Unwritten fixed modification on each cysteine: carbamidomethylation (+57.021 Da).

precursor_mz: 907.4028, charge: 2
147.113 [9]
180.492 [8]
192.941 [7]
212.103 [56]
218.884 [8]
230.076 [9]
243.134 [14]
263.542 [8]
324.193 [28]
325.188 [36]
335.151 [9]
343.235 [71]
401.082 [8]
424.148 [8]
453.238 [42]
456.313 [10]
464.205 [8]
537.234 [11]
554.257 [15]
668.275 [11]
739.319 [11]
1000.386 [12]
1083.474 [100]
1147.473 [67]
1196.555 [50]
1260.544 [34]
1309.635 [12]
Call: DNPNLLFNM[+15.9949]AGFECR [99%]
Monoisotopic mass: 1812.7923 Da; Explained intensity: 43%; Cleavages seen: 7 of 14; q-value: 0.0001; Order taken from the database: D1-N2, P3-L5, N8-M9, G11-E13, C14-R15
Fragment matches:
147.113 [9] [unassigned]
180.492 [8] [unassigned]
192.941 [7] [unassigned]
212.103 [56] [unassigned]
218.884 [8] [unassigned]
230.076 [9] [b2]
243.134 [14] [unassigned]
263.542 [8] [unassigned]
324.193 [28] [unassigned]
325.188 [36] [int PNL]
335.151 [9] [y2]
343.235 [71] [unassigned]
401.082 [8] [unassigned]
424.148 [8] [b4-NH3]
453.238 [42] [unassigned]
456.313 [10] [unassigned]
464.205 [8] [unassigned]
537.234 [11] [b5-NH3]
554.257 [15] [b5]
668.275 [11] [y5]
739.319 [11] [y6]
1000.386 [12] [y8]
1083.474 [100] [unassigned]
1147.473 [67] [y9]
1196.555 [50] [y10-CH4SO]
1260.544 [34] [y10]
1309.635 [12] [y11-CH4SO]

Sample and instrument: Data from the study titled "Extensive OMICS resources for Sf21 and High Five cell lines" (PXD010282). The study covers Spodoptera frugiperda and Trichoplusia ni. The sample: strain: High Five; material: cells; extract: tryptic peptides, high pH reversed-phase prefractionated; method: MaxQuant Andromeda peak list, HCD FTMS. Proteins were digested with trypsin. Note that fragments of known charge are reported as if singly charged.